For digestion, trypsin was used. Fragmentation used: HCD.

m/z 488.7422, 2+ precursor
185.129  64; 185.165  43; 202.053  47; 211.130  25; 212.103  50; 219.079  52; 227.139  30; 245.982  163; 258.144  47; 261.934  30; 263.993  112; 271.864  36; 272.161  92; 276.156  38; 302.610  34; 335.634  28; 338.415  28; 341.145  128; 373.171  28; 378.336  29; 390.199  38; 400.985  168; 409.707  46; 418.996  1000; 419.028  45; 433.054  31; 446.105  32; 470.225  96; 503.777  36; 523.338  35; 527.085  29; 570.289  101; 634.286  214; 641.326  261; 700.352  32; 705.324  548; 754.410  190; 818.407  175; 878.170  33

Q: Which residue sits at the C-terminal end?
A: K (lysine).

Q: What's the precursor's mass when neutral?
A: 975.470 Da, which is the difference m/z − 1.00728 multiplied by 2.

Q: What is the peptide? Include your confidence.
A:
#1 SAIAM(+15.99)PNEK, probability 99%

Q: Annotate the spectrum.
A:
  276.156 y2
  390.199 y3
  634.286 y5
  705.324 y6
  818.407 y7
  409.707 y7²⁺
  272.161 b3
  258.144 y2-H2O
  373.171 y3-NH3
  470.225 y4-NH3
  570.289 y5-CH4SO
  641.326 y6-CH4SO
  754.410 y7-CH4SO
  341.145 int PNE

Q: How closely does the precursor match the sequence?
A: The mass error is +0.3 ppm, as the calculated m/z is 488.7420.

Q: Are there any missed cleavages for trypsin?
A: It has none.

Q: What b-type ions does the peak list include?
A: b3.